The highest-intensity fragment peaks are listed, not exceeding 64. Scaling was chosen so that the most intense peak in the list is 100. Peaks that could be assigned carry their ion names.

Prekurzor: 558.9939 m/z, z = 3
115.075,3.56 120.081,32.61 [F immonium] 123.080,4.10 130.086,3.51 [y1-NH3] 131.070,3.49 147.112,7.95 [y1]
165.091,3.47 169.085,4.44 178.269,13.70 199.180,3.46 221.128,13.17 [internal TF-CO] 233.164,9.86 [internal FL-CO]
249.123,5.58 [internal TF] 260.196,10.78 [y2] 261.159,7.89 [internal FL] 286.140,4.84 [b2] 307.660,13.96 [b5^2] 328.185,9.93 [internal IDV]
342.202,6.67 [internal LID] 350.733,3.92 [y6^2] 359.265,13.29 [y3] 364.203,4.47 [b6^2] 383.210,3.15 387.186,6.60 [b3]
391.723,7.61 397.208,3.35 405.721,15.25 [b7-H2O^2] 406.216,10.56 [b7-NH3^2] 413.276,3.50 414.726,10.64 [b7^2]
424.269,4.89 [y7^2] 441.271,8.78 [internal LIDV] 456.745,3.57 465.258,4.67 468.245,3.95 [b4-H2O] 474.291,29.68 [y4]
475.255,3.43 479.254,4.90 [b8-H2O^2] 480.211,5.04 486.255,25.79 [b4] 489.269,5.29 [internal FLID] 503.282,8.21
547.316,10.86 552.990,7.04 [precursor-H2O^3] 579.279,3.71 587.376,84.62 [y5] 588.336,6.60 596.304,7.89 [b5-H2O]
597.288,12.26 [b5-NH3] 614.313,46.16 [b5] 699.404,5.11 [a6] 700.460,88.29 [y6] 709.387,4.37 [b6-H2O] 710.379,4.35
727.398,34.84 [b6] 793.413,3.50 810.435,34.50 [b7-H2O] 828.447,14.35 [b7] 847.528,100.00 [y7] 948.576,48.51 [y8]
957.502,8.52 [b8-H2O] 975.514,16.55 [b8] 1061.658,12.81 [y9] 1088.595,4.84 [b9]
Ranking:
- [Acetyl]-KDTVQLTFLIDVLK: 85%
Chemical formula: C78H131N17O23; Backbone bonds with an ion: 12 of 13; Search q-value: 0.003; Protein: Condensin complex subunit 3 (YCG1, Q06680); Taxon: Saccharomyces cerevisiae; Stretches of unproven order: K1-D2

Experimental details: The sample under study is from Saccharomyces cerevisiae. Crosslinking mass spectrometry of recombinant budding yeast proteins to map how the shugoshin Sgo1 binds the condensin subunit Ycg1. Full-length Sgo1 with the condensin holo-complex, and an Sgo1 fragment (350-590) with a Ycg1-Brn1 subcomplex, were crosslinked with BS3 or EDC and the crosslinked bands were digested and analysed. Conditions of this sample: material: recombinant Sgo1 (350-590) with Ycg1 (6-932, delta 499-555)-Brn1 (384-529); treatment: BS3 crosslinking; extract: gel band, trypsin digest. Digestion enzyme: trypsin. MS used: Orbitrap Fusion Lumos.